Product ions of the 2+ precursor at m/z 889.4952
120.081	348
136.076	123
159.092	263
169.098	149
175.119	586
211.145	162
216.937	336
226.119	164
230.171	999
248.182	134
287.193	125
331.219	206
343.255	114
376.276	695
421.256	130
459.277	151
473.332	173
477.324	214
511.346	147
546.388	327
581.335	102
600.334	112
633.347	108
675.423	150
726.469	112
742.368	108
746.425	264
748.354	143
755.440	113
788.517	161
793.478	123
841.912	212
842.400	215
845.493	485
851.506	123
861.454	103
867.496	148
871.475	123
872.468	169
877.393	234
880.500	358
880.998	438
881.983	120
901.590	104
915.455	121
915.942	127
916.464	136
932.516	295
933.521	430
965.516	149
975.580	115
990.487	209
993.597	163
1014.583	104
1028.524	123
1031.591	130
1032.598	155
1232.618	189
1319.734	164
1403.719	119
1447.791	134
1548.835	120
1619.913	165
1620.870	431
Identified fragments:
cleaved tag 230.171
y1 376.276
parent-H2O++ isotope 880.998
parent-H2O++ 880.500
y3 546.388
b6 877.393
b7 990.487
b9 1232.618
y5 788.517
y4 675.423
b5 748.354
b1 287.193
y6 901.590
Suggested sequence: (tmt)-GNSMEEILEGLK(tmt) (high, 99%)
Theoretical neutral mass: 1776.9697 Da; Precursor error: +3.4 ppm; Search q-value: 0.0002; Neutral mass: 1776.976 Da
Looks chimeric with: (tmt)-TQSSLVPALTEFVR/2 at m/z 889.01, with y1 175.119, y3 421.256, b2 459.277, b4 633.347, b5 746.425, b6 845.493, y9 1031.591

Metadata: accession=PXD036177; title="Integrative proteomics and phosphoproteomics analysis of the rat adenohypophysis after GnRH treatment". Organism: Rattus norvegicus. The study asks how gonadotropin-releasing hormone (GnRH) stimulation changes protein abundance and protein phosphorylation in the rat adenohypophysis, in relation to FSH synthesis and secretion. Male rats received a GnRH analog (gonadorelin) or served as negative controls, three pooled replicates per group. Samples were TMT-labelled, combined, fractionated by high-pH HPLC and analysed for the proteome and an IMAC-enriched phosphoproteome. Sample conditions: material: adenohypophysis; multiplexed conditions: negative control and GnRH (gonadorelin) treated. The proteins were cleaved with trypsin. Tandem mass spectra were obtained on Q Exactive HF by means of HCD fragmentation.